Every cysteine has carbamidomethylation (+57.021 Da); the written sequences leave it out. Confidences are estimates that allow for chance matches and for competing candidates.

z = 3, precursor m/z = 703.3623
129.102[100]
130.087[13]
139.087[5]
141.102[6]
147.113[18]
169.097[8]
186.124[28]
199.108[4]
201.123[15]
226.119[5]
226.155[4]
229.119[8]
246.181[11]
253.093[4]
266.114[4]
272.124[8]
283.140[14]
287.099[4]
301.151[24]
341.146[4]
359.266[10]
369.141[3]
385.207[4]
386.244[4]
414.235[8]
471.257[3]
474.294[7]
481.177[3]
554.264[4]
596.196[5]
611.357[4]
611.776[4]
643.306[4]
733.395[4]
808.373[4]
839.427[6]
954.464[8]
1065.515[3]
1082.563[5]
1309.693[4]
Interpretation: GKDLNN[+0.9840]GVGGLKDNNHDLVK [fairly confident, 90%]; else GKDLN[+0.9840]NGVGGLKDNNHDLVK [doubtful, 5%]
Mods: deamidation on N6; Error: -0.3 ppm; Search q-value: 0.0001
Fragment assignments (first sequence): 129.102 y1-H2O | 130.087 y1-NH3 | 147.113 y1 | 169.097 b2-NH3 | 186.124 b2 | 199.108 b4-NH3²⁺ | 201.123 internal-DL-CO | 229.119 internal-DL | 246.181 y2 | 253.093 internal-HD | 272.124 internal-N[+0.9840]GV | 283.140 b3-H2O | 287.099 internal-NN[+0.9840]G | 301.151 b3 | 359.266 y3 | 414.235 b4 | 471.257 internal-KDLN | 474.294 y4 | 481.177 internal-DNNH | 611.357 y5 | 643.306 b6 | 733.395 y14²⁺ | 954.464 y8 | 1082.563 y9 | 1309.693 y12

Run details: The study's record names Candida albicans and Proteus mirabilis HI4320. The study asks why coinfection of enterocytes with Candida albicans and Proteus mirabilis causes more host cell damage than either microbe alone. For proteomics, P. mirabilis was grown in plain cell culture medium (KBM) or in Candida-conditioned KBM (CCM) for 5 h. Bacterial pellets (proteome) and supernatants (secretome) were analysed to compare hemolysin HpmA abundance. Recorded for this sample: strain: HI4320; medium: KBM cell culture medium; treatment: none (unconditioned medium); time: 5 h. Proteolysis: trypsin. The peptides were measured on Q Exactive HF.